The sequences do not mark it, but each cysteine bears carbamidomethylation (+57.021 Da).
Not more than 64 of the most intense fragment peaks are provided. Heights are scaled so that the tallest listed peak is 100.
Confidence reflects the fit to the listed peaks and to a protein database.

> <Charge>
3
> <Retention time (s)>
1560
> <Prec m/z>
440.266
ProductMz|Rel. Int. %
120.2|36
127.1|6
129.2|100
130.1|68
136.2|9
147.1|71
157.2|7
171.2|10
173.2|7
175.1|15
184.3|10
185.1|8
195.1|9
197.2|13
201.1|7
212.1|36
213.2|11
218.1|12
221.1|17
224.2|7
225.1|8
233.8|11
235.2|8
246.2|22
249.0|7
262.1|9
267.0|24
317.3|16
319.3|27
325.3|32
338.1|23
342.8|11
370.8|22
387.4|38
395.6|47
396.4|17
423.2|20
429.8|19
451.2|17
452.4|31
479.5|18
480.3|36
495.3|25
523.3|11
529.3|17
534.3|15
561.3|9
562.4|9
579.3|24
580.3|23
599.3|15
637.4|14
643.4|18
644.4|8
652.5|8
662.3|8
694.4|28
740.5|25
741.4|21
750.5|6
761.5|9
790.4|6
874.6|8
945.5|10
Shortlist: {"KLAEHPNIVAVK": "99%"}
Modified residues: none | Formula: C60H103N17O16 | Calculated mass: 1317.7769 Da | Share of listed intensity explained: 35% | Cleavages seen: 8 of 11 | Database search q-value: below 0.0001 | Source protein: 4-hydroxy-tetrahydrodipicolinate synthase (dapA, I7G0H6) | Location: 160-171 | Species: Mycolicibacterium smegmatis | Precursor neutral mass: 1317.776 Da | Residues whose order the peaks leave open: K1-A3, E4-H5
Ions assigned: 129.2 (y1-18), 147.1 (y1), 157.2 (b3^2+), 224.2 (b2-18), 225.1 (b2-17), 246.2 (y2), 317.3 (y3), 370.8 (y7^2+), 395.6 (b7^2+), 452.4 (b8^2+), 529.3 (y5), 561.3 (b5-18), 579.3 (b5), 643.4 (y6), 644.4 (y6 isotope), 740.5 (y7), 790.4 (b7)

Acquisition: This one is from Mycolicibacterium smegmatis. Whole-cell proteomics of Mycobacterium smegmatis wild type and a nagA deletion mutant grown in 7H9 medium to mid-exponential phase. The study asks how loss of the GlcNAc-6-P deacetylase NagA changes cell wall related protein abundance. Sample conditions: material: whole cells; medium: Middlebrook 7H9; time: mid-exponential phase (OD600 0.8); genotype: wild type. Digestion protease: trypsin. For these measurements the instrument was Orbitrap Fusion. Low-resolution MS/MS; allow 0.5 m/z on fragment masses.